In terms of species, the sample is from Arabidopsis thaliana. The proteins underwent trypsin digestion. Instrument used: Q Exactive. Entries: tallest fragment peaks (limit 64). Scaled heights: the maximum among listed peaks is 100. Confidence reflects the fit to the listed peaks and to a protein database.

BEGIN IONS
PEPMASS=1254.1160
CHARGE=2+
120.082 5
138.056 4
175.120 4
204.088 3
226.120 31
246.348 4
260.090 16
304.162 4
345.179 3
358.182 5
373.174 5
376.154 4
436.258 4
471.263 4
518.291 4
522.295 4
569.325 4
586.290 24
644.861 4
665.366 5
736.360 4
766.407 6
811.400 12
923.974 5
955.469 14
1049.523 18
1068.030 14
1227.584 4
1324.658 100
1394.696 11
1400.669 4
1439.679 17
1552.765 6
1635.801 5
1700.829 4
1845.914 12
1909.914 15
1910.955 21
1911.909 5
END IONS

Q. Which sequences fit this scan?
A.
1. SGDLPQPIM(ox)LDPGQEFTFTIER - 99%

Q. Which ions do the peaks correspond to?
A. 120.082 = imm. F, 175.120 = y(1)+, 226.120 = PQ internal, 260.090 = b(3)+, 304.162 = y(2)+, 345.179 = a(4)+, 358.182 = PIM(ox) internal, 373.174 = b(4)+, 376.154 = M(ox)LD internal, 436.258 = LPQP internal, 471.263 = PIM(ox)L internal, 518.291 = y(4)+, 586.290 = PIM(ox)LD internal, 665.366 = y(5)+, 766.407 = y(6)+, 955.469 = b(9)+, 1068.030 = y(18)++, 1227.584 = y(10)+, 1324.658 = y(11)+, 1439.679 = y(12)+, 1552.765 = y(13)+, 1635.801 = y(14)-CH4SO+, 1909.914 = y(16)+

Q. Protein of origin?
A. Plastidial pyruvate kinase 2 (PKP2, Q9FLW9), residues 183 to 204; number of other genes with the same peptide: 1.

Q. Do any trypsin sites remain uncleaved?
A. No.